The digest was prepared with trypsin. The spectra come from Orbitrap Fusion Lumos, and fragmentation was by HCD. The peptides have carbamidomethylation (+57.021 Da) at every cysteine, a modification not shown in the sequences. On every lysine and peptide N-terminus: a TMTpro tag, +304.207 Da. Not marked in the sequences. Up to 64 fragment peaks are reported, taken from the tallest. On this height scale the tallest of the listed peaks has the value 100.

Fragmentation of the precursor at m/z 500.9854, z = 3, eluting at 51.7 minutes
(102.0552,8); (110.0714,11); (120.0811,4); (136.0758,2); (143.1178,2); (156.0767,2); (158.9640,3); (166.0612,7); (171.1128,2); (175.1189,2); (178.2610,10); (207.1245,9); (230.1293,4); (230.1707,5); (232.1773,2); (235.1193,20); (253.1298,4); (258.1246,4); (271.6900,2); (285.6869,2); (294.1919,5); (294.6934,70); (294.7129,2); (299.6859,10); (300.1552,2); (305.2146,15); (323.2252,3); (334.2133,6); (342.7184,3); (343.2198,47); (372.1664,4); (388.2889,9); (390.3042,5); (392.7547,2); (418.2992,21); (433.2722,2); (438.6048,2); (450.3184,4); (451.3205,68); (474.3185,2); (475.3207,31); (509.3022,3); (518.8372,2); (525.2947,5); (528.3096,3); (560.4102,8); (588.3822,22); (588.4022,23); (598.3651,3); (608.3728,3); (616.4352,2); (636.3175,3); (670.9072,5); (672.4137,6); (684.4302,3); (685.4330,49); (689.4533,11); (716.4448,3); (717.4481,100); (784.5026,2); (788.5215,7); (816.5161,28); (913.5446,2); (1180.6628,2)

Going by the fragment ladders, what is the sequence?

For precursor m/z 500.9854 and charge 3+: neutral mass 1499.934 Da.

y-ion ladder, read starting at the C-terminus, from H2O plus a proton (19.018):
y1 451.3205: +432.3027 = K(+304.21)
y2 588.3822: +137.0617 = H
y3 685.4330: +97.0508 = P
y4 784.5026: +99.0696 = V
y5 913.5446: +129.0420 = E
Subtracting the last y ion from MH+: 587.40 = unidentified residues

Beginning at a proton (1.007), read the b ions from the N-terminus:
b1 418.2992: +417.2919 = L/I with the terminal +304.21
b2 475.3207: +57.0215 = G
b3 588.4022: +113.0815 = L/I
b4 717.4481: +129.0459 = E
b5 816.5161: +99.0680 = V
Delta mass, final b ion to full peptide (MH+ minus water): 666.41 = unidentified residues

The matched peptide reads IGIEVPHK and has a calculated mass of 1499.932 Da. The steps do not tell L from I, so the letters chosen there are not shown by the ladders.

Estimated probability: 99%
What each peak is: 102.06 immonium E | 110.07 immonium H | 143.12 int(GI-CO) | 171.11 int(GI) | 207.12 int(PH-CO) | 235.12 int(PH) | 294.69 y2(2+) | 300.16 int(GIE) | 305.21 whole tag | 343.22 y3(2+) | 390.30 a1 | 392.75 y4(2+) | 418.30 b1 | 451.32 y1 | 475.32 b2 | 560.41 a3 | 588.38 y2 | 588.40 b3 | 685.43 y3 | 689.45 a4 | 717.45 b4 | 784.50 y4 | 788.52 a5 | 816.52 b5 | 913.54 y5